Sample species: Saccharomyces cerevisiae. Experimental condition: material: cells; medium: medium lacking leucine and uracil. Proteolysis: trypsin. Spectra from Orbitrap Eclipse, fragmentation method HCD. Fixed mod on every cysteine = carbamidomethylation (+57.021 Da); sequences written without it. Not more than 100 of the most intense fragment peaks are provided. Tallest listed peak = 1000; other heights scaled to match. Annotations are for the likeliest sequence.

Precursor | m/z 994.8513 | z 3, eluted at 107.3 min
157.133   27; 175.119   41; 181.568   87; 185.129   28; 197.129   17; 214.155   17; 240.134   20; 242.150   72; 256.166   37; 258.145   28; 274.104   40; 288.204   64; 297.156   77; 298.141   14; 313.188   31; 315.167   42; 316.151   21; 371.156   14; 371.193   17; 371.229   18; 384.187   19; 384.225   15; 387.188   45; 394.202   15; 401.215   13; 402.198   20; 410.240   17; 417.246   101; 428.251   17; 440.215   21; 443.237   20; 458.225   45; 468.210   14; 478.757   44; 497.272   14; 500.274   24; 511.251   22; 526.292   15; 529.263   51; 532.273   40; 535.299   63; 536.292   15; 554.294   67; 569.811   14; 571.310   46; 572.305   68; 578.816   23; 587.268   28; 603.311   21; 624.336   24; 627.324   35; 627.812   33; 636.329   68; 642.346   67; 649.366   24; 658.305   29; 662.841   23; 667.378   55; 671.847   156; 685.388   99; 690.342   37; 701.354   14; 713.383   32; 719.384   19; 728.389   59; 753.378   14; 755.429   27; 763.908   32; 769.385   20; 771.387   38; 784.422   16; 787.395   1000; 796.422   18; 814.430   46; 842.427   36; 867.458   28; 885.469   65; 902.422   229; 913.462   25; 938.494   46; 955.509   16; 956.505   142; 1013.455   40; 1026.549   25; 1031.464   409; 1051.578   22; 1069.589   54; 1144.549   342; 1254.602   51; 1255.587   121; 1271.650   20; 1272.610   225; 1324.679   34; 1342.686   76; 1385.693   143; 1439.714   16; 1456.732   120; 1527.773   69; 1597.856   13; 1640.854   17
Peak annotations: 157.133 (int AL-CO), 175.119 (y1), 185.129 (int AL), 214.155 (int LQ-CO), 240.134 (int SK[+42.0106]-H2O), 242.150 (int LQ), 256.166 (int AAL), 258.145 (int SK[+42.0106]), 274.104 (int SDA), 288.204 (y2), 297.156 (b3-H2O), 298.141 (b3-NH3), 313.188 (int ALQ), 315.167 (b3), 316.151 (int LSD), 371.156 (int DPSA), 371.193 (int QIE), 371.229 (int SK[+42.0106]I), 384.187 (b4-H2O), 384.225 (int AALQ), 387.188 (int ALSD), 394.202 (y7(2+)), 402.198 (b4), 410.240 (int K[+42.0106]SK[+42.0106]-H2O), 417.246 (y3), 428.251 (int K[+42.0106]SK[+42.0106]), 443.237 (b8(2+)), 478.757 (b9(2+)), 500.274 (int SK[+42.0106]IE), 526.292 (b10-H2O(2+)), 532.273 (y4), 535.299 (b10(2+)), 554.294 (b5-H2O), 569.811 (b11-H2O(2+)), 572.305 (b5), 578.816 (b11(2+)), 603.311 (y5), 627.324 (b12-H2O(2+)), 627.812 (b12-NH3(2+)), 636.329 (b12(2+)), 662.841 (b13-H2O(2+)), 667.378 (b6-H2O), 671.847 (b13(2+)), 685.388 (b6), 690.342 (y6), 719.384 (b14-H2O(2+)), 728.389 (b14(2+)), 763.908 (b15(2+)), 769.385 (y7-H2O), 787.395 (y7), 796.422 (b7-H2O), 814.430 (b7), 867.458 (b8-H2O), 885.469 (b8), 902.422 (y8), 938.494 (b9-H2O), 956.505 (b9), 1013.455 (y9-H2O), 1031.464 (y9), 1051.578 (b10-H2O), 1069.589 (b10), 1144.549 (y10), 1255.587 (y11-NH3), 1271.650 (b12), 1272.610 (y11), 1324.679 (b13-H2O), 1342.686 (b13), 1385.693 (y12), 1439.714 (y13-NH3), 1456.732 (y13), 1527.773 (y14), 1597.856 (b16), 1640.854 (y15)
Assignment: GSK[+42.0106]SK[+42.0106]IEAALSDALAALQIEDPSADELR 0.85
Mods: acetylation on K3 and acetylation on K5 | Molecular formula: C127H212N34O48 | Precursor error: +4.3 ppm | Explained intensity: 86% | Precursor neutral mass: 2981.532 Da